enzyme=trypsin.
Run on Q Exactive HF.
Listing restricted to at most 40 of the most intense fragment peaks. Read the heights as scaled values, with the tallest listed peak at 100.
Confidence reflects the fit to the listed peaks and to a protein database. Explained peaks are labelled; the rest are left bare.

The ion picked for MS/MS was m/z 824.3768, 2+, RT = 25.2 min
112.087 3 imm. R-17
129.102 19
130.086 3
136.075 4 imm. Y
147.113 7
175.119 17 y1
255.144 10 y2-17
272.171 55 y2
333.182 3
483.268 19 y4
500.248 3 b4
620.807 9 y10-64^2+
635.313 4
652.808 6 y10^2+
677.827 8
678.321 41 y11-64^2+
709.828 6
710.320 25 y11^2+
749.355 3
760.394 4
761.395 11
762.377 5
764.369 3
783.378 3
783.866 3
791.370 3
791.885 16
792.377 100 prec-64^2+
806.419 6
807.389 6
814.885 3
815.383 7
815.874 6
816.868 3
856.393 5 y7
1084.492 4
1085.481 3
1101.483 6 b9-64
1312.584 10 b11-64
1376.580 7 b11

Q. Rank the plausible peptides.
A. LDN(+0.98)RYQ(+0.98)PM(+15.99)EPNPR
Posterior probability: 85%
Alternatives: LDN(+0.98)RYQPM(+15.99)EPN(+0.98)PR [10%]
The peaks do not settle the modification site.

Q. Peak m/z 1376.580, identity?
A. The ion b11 accounts for m/z 1376.580: the first 11 residues (LDNRYQPMEPN), charge 1+.